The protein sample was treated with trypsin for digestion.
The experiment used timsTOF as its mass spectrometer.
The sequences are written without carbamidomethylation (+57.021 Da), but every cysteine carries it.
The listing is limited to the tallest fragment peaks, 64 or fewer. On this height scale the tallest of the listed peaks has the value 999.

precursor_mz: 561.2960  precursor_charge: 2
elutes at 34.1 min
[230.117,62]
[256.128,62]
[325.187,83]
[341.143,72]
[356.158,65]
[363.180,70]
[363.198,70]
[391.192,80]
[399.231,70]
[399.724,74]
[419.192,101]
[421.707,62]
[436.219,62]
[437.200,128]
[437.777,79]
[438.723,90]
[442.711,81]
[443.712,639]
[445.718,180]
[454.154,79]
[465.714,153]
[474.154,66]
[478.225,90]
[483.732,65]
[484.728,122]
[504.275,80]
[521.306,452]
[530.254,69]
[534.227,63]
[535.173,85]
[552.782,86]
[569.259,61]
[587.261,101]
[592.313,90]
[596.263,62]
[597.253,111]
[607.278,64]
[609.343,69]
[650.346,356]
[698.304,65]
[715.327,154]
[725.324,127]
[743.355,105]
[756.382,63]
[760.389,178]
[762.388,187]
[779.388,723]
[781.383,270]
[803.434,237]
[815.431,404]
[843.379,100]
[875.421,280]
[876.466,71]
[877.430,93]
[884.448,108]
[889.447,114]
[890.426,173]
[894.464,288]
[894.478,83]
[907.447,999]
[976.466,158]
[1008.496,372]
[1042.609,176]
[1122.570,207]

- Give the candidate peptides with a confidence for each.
  1) LTQEEINFK | near certain, 99%

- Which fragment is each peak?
  * 325.187 = b3-H2O
* 391.192 = y3-NH3
* 445.718 = y7-NH3^2
* 504.275 = y4-NH3
* 521.306 = y4
* 552.782 = p-NH3^2
* 650.346 = y5
* 779.388 = y6
* 890.426 = y7-NH3
* 907.447 = y7
* 1008.496 = y8

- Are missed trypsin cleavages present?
  The peptide contains none.